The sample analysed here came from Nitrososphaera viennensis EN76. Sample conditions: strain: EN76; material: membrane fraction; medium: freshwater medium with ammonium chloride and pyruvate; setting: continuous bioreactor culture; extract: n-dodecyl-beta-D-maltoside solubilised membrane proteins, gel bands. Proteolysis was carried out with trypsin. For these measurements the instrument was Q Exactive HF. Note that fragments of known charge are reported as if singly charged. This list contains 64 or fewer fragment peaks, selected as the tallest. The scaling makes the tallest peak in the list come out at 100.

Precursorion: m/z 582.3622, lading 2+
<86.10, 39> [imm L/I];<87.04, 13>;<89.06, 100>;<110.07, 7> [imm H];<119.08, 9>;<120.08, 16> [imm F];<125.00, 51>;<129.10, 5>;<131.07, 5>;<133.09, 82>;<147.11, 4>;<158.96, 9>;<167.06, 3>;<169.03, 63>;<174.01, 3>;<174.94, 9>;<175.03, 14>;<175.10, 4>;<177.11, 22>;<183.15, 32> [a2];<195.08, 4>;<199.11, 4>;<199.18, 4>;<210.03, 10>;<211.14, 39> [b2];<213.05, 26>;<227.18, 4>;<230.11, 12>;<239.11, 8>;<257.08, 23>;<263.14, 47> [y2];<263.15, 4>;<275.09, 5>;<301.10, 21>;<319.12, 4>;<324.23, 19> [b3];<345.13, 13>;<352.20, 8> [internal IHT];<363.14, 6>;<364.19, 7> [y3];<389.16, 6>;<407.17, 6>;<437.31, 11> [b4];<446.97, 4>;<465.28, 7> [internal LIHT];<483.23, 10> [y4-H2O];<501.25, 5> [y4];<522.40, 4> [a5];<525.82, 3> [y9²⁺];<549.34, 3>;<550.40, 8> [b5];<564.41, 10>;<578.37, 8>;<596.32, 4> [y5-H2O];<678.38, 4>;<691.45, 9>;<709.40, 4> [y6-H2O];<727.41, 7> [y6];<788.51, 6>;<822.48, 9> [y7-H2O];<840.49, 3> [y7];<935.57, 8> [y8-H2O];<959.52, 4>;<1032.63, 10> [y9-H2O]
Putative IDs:
* LPLILIHTPF (prob. 99%)
Chemical formula: C59H94N12O12 | Calculated monoisotopic mass: 1162.7114 Da | Bond coverage: 8 of 9 | Cleavage: one end was not made by the enzyme | Residues the ladder does not order: P9-F10